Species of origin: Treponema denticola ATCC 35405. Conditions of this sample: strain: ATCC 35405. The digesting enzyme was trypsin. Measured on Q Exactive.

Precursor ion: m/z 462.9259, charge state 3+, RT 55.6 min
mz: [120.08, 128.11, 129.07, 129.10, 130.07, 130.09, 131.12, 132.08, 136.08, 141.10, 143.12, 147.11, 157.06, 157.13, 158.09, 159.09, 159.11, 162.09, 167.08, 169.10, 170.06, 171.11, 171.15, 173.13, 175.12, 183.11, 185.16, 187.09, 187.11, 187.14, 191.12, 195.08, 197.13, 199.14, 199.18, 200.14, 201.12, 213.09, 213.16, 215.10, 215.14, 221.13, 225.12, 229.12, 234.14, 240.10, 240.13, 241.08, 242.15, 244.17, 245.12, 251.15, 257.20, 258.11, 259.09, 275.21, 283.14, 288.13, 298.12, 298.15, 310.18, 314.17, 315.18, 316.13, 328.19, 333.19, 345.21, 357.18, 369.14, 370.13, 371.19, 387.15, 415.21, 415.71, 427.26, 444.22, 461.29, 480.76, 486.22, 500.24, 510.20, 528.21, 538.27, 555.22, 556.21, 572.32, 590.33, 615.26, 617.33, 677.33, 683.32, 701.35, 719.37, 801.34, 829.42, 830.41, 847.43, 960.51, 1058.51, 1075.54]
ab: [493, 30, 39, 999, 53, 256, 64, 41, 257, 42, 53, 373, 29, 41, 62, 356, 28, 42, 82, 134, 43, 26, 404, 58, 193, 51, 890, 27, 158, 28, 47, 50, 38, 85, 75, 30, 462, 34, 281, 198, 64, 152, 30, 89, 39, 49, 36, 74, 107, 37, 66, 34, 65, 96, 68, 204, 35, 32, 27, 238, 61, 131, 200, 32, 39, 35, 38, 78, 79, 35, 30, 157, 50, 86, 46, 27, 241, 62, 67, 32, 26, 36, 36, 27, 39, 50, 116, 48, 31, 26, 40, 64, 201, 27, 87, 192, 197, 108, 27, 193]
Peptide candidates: {"IVVDIQEEWKK": 0.99}
Mods: none
Molecular formula: C64H103N15O19
Error: +0.3 ppm
Bond coverage: 9 of 10
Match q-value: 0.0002
Source protein: SsuA/THI5-like domain-containing protein (TDE_0212, Q73R79)
Position in protein: 202-212
Neutral mass: 1385.756 Da
Order not shown by the fragments: I1-V2
Assigned peaks:
129.10 y1-H2O
185.16 a2
147.11 y1
159.09 imm(W)
213.16 b2
130.09 y1-NH3
461.29 y3
275.21 y2
719.37 y5
847.43 y6
1075.54 y8
830.41 y6-NH3
387.15 int. QEE
314.17 int. VVD
590.33 y4
960.51 y7
829.42 y6-H2O
415.71 y6-NH3++
369.14 int. QEE-H2O
357.18 int. DIQ
486.22 int. DIQE
257.20 y2-H2O
480.76 y7++
572.32 y4-H2O
415.21 y6-H2O++
427.26 b4
328.19 int. VDI
538.27 y8++
500.24 int. IQEE
371.19 int. IQE
1058.51 y8-NH3